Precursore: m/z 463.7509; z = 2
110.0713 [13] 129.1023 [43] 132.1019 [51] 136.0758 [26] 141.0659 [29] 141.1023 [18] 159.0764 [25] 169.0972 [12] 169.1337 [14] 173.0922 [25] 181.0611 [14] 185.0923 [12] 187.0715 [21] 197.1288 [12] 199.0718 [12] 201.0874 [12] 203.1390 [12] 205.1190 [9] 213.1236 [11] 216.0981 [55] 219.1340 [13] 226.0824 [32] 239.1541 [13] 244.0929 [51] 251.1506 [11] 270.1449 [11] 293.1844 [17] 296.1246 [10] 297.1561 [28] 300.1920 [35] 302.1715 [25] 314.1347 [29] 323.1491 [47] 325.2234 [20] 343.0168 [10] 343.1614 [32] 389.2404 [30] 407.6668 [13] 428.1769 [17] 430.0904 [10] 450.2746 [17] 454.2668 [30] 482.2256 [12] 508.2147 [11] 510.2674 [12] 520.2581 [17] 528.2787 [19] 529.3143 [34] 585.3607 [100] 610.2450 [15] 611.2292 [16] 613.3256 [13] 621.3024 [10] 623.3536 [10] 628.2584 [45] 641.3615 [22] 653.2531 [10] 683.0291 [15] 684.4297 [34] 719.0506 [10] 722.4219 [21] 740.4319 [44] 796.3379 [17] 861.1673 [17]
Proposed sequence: GEVIHTGTL, good
PTMs: none
Monoisotopic mass: 925.4869 Da
Intensity explained: 17%
Backbone bonds with an ion: 4 of 8
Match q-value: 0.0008
Protein: Zinc finger protein 816 (ZNF816, Q0VGE8)
Location: 82-90
Species: Homo sapiens
Residues whose order the peaks leave open: G1-E2, H5-T8
Peak annotations:
Imm-H 110.0713
y1 132.1019
a2 159.0764
b2 187.0715
y5-H2O 510.2674
y5 528.2787
y6-H2O 623.3536
y6 641.3615
y7-H2O 722.4219
y7 740.4319

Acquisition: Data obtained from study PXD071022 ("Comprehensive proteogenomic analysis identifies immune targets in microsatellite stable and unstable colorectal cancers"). The sample material stems from Homo sapiens. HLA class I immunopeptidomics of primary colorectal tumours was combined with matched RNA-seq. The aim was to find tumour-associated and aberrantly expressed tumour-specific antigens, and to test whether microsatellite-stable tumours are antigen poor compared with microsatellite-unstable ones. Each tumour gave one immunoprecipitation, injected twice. Conditions of this sample: material: primary tumor tissue (large intestine); clinical group: colorectal adenocarcinoma; extract: HLA class I peptides (W6/32 immunoprecipitation). No protease step here; the peptides were measured undigested. The mass spectrometer was Orbitrap Ascend.